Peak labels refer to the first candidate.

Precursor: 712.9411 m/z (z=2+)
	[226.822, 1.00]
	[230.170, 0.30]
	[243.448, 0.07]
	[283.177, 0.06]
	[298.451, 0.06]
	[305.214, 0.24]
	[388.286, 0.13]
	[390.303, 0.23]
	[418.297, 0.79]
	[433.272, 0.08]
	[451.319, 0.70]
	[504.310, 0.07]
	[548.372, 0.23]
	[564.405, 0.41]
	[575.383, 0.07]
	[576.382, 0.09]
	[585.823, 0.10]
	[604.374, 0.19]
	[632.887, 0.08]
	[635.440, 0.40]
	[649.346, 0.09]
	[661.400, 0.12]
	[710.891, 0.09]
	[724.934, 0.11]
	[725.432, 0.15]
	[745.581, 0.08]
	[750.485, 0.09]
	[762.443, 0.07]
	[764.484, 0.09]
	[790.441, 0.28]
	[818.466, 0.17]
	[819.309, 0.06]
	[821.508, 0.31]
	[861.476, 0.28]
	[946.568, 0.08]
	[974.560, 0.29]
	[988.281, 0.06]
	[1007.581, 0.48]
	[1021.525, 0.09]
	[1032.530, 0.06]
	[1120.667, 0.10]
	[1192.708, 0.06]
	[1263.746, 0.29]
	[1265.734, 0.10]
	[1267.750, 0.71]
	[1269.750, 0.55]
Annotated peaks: 451.319 -> y1 | 564.405 -> y2 | 635.440 -> y3 | 764.484 -> y4 | 821.508 -> y5 | 1007.581 -> y6 | 418.297 -> b1 | 604.374 -> b2 | 661.400 -> b3 | 790.441 -> b4 | 861.476 -> b5 | 974.560 -> b6 | 390.303 -> a1 | 576.382 -> a2 | 762.443 -> a4 | 946.568 -> a6 | 305.214 -> tag ion
Likeliest peptide: [TMTpro]-LWGEALK[TMTpro]
Chance of being right: 0.99
Modified residues: a TMTpro tag on the N-terminus and a TMTpro tag on K7 | Calculated mass: 1423.8684 Da | Mass error: -0.5 ppm | Matched intensity: 50% | Backbone bonds with an ion: 6 of 6 | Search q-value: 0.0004 | Observed mass: 1423.868 Da | Order not fixed by the main ion series: none

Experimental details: Proteins were proteolysed with trypsin. MS/MS acquired on Orbitrap Fusion Lumos.